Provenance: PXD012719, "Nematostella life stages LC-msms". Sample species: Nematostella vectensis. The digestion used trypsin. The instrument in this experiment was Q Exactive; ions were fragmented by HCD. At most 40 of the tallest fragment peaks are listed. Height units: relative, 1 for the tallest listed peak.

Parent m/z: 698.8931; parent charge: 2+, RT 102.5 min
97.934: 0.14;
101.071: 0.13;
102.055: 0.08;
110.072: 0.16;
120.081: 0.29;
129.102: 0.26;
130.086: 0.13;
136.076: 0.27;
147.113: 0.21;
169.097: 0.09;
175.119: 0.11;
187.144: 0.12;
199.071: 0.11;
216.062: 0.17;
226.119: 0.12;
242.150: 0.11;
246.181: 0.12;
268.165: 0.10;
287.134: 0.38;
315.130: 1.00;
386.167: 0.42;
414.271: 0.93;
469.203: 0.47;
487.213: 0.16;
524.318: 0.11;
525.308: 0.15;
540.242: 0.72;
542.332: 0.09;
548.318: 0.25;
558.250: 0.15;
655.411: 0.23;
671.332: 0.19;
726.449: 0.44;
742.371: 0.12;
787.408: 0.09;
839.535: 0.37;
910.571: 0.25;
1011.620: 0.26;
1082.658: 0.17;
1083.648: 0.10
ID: [Carbamyl]-GDVATAIALQPAVK (confidence 0.90)
Mods: carbamylation on the N-terminus
Elemental formula: C61H105N17O20
Mass error: -0.4 ppm
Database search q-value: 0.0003
Source protein: Superoxide dismutase (NEMVEDRAFT_v1g236349, A7RHP7)
Residues: 75-88
Protein's organism: Nematostella vectensis
Residues whose order the peaks leave open: G1-D2, P11-A12
Fragment annotation:
101.07  immonium Q
129.10  y_1-H2O
130.09  y_1-NH3
147.11  y_1
169.10  int PA
216.06  b_2
226.12  int QP
242.15  int LQ
246.18  y_2
268.17  int PAV
287.13  a_3
315.13  b_3
386.17  b_4
414.27  y_4
469.20  b_5-H2O
487.21  b_5
525.31  y_5-NH3
540.24  b_6-H2O
542.33  y_5
558.25  b_6
655.41  y_6
671.33  b_7
726.45  y_7
742.37  b_8
839.54  y_8
910.57  y_9
1011.62  y_10
1082.66  y_11